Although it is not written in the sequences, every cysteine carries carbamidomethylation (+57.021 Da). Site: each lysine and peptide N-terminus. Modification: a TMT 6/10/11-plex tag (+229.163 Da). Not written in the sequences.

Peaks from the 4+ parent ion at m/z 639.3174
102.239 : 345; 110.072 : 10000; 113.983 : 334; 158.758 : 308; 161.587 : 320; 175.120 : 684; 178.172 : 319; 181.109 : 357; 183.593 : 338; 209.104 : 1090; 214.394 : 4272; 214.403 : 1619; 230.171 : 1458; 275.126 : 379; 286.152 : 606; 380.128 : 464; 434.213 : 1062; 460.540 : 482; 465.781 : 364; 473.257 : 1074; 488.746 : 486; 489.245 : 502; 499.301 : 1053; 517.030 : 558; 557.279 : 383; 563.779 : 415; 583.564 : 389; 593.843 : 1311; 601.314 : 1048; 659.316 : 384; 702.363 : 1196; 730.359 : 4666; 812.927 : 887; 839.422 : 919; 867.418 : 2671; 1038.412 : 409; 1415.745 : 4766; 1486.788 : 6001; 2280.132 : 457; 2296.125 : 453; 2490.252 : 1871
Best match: NEQEHHAGGDSQKDIM(+15.99)QR
Match confidence: 90%
Modifications: oxidation on M16
Backbone bonds with an ion: 5 of 17
Measured neutral mass: 2553.240 Da
Order not fixed by the main ion series: N1-E2, H6-Q17
Annotated peaks:
| m/z | ion |
|---|---|
| 110.072 | Imm-H |
| 1486.788 | y12-CH4SO+ |
| 1415.745 | y11-CH4SO+ |
| 730.359 | b4+ |
| 867.418 | b5+ |
| 230.171 | intact tag |
| 702.363 | a4+ |
| 209.104 | int. HA |
| 473.257 | b2+ |
| 434.213 | b5++ |
| 499.301 | y4-CH4SO+ |
| 601.314 | b3+ |
| 839.422 | a5+ |
| 175.120 | y1+ |
| 286.152 | y2-NH3+ |
| 489.245 | y15++++ |
| 275.126 | int. HH |
| 181.109 | int. HA-CO |

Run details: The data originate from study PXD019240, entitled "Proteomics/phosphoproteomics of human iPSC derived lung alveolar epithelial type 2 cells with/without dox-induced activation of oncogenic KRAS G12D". Sampled organism(s): Homo sapiens. Experimental condition: strain: iPSC line with NKX2-1 GFP and SFTPC tdTomato reporters; material: iPSC-derived alveolar epithelial type 2 cells; genotype: doxycycline-inducible KRAS G12D in AAVS1; extract: whole proteome; tmt mix: doxycycline vs vehicle. Proteolysis was carried out with trypsin. Instrument | Q Exactive HF-X. The software merged each recognised isotope cluster into one peak at charge 1.